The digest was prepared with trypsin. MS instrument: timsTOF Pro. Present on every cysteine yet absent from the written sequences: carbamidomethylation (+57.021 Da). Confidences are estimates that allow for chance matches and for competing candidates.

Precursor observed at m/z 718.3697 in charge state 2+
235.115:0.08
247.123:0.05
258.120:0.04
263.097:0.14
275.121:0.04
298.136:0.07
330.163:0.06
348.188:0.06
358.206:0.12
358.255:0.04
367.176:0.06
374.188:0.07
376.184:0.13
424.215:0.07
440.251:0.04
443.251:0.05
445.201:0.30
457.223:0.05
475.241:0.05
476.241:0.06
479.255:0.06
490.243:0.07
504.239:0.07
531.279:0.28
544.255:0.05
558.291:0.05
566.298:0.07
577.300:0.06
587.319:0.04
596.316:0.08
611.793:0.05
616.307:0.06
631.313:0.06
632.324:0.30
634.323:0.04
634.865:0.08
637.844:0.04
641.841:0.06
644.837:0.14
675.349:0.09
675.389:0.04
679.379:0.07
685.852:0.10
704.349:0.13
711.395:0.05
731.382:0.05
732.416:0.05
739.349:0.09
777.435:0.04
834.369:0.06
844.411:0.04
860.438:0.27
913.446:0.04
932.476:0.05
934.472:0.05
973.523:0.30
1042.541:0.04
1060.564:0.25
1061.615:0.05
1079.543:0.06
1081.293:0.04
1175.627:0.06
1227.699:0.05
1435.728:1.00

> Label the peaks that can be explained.
ion	m/z
b2	263.097
int(SIE)	330.163
a3	348.188
y3	358.206
b3	376.184
int(ISIE)	443.251
b4-H2O	445.201
b5-H2O	558.291
y10²⁺	587.319
y5	632.324
y11²⁺	644.837
y6	731.382
y7	860.438
y8	973.523
y9-H2O	1042.541
y9	1060.564
prec	1435.728

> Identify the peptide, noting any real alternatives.
FDISIEVHHPNK
Estimated probability: 99%